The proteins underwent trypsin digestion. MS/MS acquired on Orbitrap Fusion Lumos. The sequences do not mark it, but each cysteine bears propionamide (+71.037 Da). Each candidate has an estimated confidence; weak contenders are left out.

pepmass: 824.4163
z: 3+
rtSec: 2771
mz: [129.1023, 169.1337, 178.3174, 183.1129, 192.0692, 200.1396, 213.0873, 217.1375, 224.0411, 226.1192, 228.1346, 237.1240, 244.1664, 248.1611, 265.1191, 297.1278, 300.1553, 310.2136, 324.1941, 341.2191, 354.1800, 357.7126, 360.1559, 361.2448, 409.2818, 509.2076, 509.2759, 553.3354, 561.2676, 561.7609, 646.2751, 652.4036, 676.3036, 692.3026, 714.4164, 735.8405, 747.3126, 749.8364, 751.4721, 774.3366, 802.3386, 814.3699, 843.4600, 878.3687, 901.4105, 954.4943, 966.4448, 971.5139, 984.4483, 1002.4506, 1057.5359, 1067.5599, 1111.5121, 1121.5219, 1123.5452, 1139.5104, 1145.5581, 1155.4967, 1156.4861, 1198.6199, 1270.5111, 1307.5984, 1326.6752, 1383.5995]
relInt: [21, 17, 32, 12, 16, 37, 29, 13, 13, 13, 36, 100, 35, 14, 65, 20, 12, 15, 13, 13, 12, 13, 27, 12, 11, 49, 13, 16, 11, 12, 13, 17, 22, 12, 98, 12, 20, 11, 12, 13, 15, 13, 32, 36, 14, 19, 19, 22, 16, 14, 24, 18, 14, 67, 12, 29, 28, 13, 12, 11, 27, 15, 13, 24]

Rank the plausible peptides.
* DKPVIVVDGSGMQCQEPANALTK 99%

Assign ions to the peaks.
129.1023 is y1-H2O | 226.1192 is b2-H2O | 248.1611 is y2 | 310.2136 is PVI internal | 354.1800 is PANA internal | 357.7126 is y7++ | 361.2448 is y3 | 409.2818 is PVIV internal | 553.3354 is b5 | 652.4036 is b6 | 714.4164 is y7 | 751.4721 is b7 | 843.4600 is y8 | 901.4105 is y17-H2O++ | 954.4943 is y9-NH3 | 971.5139 is y9 | 1145.5581 is y10 | 1198.6199 is b12 | 1326.6752 is b13

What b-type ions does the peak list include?
b5, b6, b7, b12 and b13.